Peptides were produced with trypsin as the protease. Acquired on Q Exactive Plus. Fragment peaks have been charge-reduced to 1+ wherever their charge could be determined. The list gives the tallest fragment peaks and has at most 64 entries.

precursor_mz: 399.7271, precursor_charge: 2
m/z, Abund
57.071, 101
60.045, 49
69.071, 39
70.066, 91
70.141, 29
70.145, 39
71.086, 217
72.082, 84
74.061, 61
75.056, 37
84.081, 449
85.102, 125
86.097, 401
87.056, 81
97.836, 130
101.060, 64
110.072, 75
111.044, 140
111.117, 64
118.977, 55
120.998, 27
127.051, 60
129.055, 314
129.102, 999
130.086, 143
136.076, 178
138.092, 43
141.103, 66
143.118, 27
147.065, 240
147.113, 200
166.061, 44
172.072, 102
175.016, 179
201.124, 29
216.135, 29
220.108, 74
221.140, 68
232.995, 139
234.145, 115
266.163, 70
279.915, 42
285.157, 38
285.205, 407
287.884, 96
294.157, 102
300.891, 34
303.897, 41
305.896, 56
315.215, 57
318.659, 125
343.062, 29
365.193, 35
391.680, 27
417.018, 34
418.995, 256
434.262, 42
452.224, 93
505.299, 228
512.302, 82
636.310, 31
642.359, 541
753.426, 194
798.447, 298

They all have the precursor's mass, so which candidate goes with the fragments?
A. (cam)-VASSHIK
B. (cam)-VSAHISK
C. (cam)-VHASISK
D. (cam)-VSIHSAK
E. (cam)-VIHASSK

It's C: (cam)-VHASISK. A count of matched b and y ions gives 2 for A, 4 for B, 8 for C, 2 for D and 3 for E.

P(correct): 90%
Assignments: imm(S) (60.045); imm(V) (72.082); imm(K-NH3) (84.081); imm(L/I) (86.097); imm(H) (110.072); a1 (129.102); y1-NH3 (130.086); y1 (147.113); y2-H2O (216.135); y2 (234.145); a2 (266.163); b2 (294.157); b3 (365.193); y4 (434.262); b4 (452.224); y5 (505.299); y6 (642.359); precursor (798.447)